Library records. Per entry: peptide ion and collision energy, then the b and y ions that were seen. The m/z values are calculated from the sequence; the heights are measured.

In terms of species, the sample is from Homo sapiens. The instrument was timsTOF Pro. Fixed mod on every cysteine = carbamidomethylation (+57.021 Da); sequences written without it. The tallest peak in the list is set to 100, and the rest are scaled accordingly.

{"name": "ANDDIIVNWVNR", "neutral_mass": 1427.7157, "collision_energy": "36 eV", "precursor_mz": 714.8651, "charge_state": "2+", "mass_to_charge": [787.421, 900.505, 529.225, 388.230, 416.141, 688.353, 1013.589, 741.378, 574.310, 1243.643], "abundance": [100, 91, 90, 47, 41, 35, 34, 32, 28, 23], "label": ["y6", "y7", "b5", "y3", "b4", "y5", "y8", "b7", "y4", "y10"]}

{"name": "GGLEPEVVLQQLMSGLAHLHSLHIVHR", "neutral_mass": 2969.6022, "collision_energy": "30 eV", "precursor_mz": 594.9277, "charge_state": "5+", "mass_to_charge": [411.246, 854.465, 499.786, 745.429, 894.493, 788.945, 624.857, 911.007, 781.409, 661.389, 524.330, 998.564, 861.505, 660.376, 583.272], "abundance": [100, 91, 85, 60, 51, 48, 46, 46, 42, 40, 35, 34, 21, 13, 5], "label": ["y3", "y15 2+", "y8 2+", "y13 2+", "b9", "y14 2+", "y10 2+", "y16 2+", "b8", "y5", "y4", "y8", "y7", "y11 2+", "b6"]}

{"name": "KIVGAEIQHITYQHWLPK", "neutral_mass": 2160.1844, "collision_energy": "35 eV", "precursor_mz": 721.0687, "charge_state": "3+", "mass_to_charge": [357.250, 488.782, 1017.052, 661.854, 902.978, 809.939, 1185.641, 543.329, 959.520, 398.276, 971.510, 1072.557, 960.510, 1618.870], "abundance": [100, 93, 77, 72, 68, 67, 61, 57, 52, 49, 48, 48, 46, 18], "label": ["y3", "b9 2+", "y17 2+", "y10 2+", "b15 2+", "b14 2+", "y9", "y4", "b16 2+", "b4", "y7", "y8", "y16 2+", "b14"]}

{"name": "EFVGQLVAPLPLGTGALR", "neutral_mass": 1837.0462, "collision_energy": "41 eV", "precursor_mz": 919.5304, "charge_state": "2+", "mass_to_charge": [784.468, 1065.641, 994.604, 844.456, 561.267, 773.419, 897.552, 288.203, 1164.710, 674.351, 1277.794, 416.262, 574.331, 433.208, 1054.593, 376.187, 277.118, 1462.874, 517.309, 1405.853, 1561.942], "abundance": [100, 87, 85, 63, 54, 49, 31, 30, 29, 27, 22, 20, 20, 19, 16, 16, 15, 10, 7, 6, 4], "label": ["y8", "y11", "y10", "b8", "b5", "b7", "y9", "y2", "y12", "b6", "y13", "y4", "y6", "b4", "b10", "b3", "b2", "y15", "y5", "y14", "y16"]}

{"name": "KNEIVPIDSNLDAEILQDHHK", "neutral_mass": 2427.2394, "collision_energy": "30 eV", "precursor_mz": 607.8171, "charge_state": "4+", "mass_to_charge": [760.379, 421.231, 817.892, 659.841, 664.316, 922.961, 890.484, 777.400, 485.272, 874.434, 584.340, 372.188, 536.258, 794.477], "abundance": [100, 69, 55, 53, 49, 46, 45, 45, 44, 44, 41, 30, 29, 19], "label": ["y13 2+", "y3", "y14 2+", "y11 2+", "y5", "y16 2+", "y7", "y6", "b4", "y15 2+", "b5", "b3", "y4", "b7"]}

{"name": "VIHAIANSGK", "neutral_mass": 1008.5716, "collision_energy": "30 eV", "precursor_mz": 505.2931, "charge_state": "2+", "mass_to_charge": [797.426, 605.377, 421.256, 350.219, 405.209, 476.246, 863.473, 660.367, 910.510, 589.330], "abundance": [100, 89, 75, 70, 69, 68, 57, 53, 36, 22], "label": ["y8", "b6", "b4", "b3", "y4", "y5", "b9", "y7", "y9", "y6"]}

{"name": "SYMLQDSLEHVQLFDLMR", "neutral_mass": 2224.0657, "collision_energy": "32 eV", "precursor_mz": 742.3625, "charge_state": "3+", "mass_to_charge": [534.270, 865.930, 922.472, 987.992, 700.871, 744.387, 801.901, 382.143, 1158.609, 922.482, 1067.471, 251.103], "abundance": [100, 96, 79, 77, 72, 72, 58, 54, 48, 26, 21, 7], "label": ["y4", "y14 2+", "y15 2+", "y16 2+", "y11 2+", "y12 2+", "y13 2+", "b3", "y9", "y7", "b9", "b2"]}

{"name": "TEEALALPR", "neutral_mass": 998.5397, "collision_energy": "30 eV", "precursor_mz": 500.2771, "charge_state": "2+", "mass_to_charge": [769.457, 456.293, 569.377, 431.177, 231.098, 360.140, 898.499, 640.414, 544.261, 615.298, 385.256], "abundance": [100, 69, 49, 44, 32, 22, 22, 18, 15, 15, 14], "label": ["y7", "y4", "y5", "b4", "b2", "b3", "y8", "y6", "b5", "b6", "y3"]}

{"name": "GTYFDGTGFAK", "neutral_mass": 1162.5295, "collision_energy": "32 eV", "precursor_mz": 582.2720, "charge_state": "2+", "mass_to_charge": [695.336, 1005.468, 422.240, 365.218, 580.309, 842.404, 523.287], "abundance": [100, 56, 54, 50, 46, 36, 35], "label": ["y7", "y9", "y4", "y3", "y6", "y8", "y5"]}

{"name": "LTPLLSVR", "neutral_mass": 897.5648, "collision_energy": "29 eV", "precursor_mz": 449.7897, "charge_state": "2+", "mass_to_charge": [474.303, 587.388, 684.440, 361.219, 785.488], "abundance": [100, 64, 51, 21, 20], "label": ["y4", "y5", "y6", "y3", "y7"]}

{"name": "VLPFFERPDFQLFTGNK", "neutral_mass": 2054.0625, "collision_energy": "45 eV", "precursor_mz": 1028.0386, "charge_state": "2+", "mass_to_charge": [419.225, 566.293, 318.177, 1248.641, 1489.784, 954.504], "abundance": [100, 75, 68, 50, 40, 31], "label": ["y4", "y5", "y3", "b10", "b12", "y8"]}

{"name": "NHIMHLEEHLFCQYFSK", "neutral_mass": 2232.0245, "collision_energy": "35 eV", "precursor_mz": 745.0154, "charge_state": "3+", "mass_to_charge": [627.806, 926.917, 381.213, 800.877, 781.356, 365.193, 571.264, 672.335, 845.385, 979.434, 934.927, 496.234, 875.419, 832.366, 633.293, 1004.462, 1229.577, 991.469, 746.377], "abundance": [100, 92, 86, 84, 73, 71, 67, 59, 49, 49, 46, 42, 41, 38, 38, 27, 22, 16, 15], "label": ["b10 2+", "b14 2+", "y3", "y12 2+", "b12 2+", "b3", "b9 2+", "y5", "b13 2+", "y7", "y14 2+", "b4", "b7", "y6", "b5", "b8", "y9", "y15 2+", "b6"]}

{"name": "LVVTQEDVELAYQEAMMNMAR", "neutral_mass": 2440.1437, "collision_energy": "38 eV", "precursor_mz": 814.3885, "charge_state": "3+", "mass_to_charge": [1013.515, 491.239, 824.358, 785.404, 753.320, 884.472, 1197.636, 1081.459, 953.400, 1065.469, 377.197, 412.682, 670.377, 1360.699, 1126.599, 1315.559, 312.228, 622.765, 1244.522, 1428.643, 622.280, 1014.945, 541.334], "abundance": [100, 78, 66, 60, 60, 56, 56, 52, 50, 48, 48, 48, 45, 44, 38, 35, 35, 32, 27, 26, 25, 24, 23], "label": ["b9", "y4", "y7", "b7", "y6", "b8", "b11", "y9", "y8", "y18 2+", "y3", "y7 2+", "b6", "b12", "b10", "y11", "b3", "y10 2+", "y10", "y12", "y5", "y17 2+", "b5"]}

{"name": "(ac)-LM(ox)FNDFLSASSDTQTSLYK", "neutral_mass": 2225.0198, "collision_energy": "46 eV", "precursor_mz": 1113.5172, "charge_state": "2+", "mass_to_charge": [423.260, 840.446, 1184.529, 1200.574, 611.340, 1400.690, 955.473, 1662.786, 1042.505, 1287.606, 1129.537, 1271.561], "abundance": [100, 36, 35, 33, 33, 25, 23, 23, 17, 13, 10, 8], "label": ["y3", "y7", "b10", "y11", "y5", "y13", "y8", "y15", "y9", "y12", "y10", "b11"]}